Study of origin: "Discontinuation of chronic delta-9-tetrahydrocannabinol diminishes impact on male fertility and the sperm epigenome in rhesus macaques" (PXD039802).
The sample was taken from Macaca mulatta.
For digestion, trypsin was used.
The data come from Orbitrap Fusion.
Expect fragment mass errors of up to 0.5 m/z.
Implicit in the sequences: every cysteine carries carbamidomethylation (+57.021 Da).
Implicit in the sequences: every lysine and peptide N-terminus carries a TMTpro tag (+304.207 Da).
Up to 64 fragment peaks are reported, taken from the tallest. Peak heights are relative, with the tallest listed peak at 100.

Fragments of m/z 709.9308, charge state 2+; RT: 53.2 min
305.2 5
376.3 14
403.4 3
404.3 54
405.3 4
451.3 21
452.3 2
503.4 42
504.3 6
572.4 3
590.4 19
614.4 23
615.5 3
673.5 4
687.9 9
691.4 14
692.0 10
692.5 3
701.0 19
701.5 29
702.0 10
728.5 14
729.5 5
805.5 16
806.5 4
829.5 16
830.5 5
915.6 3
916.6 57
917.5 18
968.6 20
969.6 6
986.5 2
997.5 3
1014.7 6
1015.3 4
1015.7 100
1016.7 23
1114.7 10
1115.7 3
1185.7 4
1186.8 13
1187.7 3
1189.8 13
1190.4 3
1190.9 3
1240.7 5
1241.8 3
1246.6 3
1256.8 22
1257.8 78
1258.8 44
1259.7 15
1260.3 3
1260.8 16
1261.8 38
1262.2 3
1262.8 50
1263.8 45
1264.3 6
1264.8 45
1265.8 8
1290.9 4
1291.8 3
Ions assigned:
  451.3 y1 +K
  614.4 y2 +Y
  728.5 y3 +N
  829.5 y4 +T
  916.6 y5 +S
  1015.7 y6 +V
  404.3 b1 +V
  503.4 b2 +V
  590.4 b3 +S
  691.4 b4 +T
  805.5 b5 +N
  968.6 b6 +Y
  997.5 y6-18
  572.4 b3-18
  673.5 b4-18
  376.3 a1
  701.0 prec-18^2
  405.3 b1 13C
  452.3 y1 13C
  504.3 b2 13C
  615.5 y2 13C
  729.5 y3 13C
  806.5 b5 13C
  830.5 y4 13C
  917.5 y5 13C
  969.6 b6 13C
  1016.7 y6 13C
ID: VVSTNYK (confidence 99%)
Matched intensity: 49% | Cleavages seen: 6 of 6 | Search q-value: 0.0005 | Precursor neutral mass: 1417.847 Da | Residues the ladder does not order: none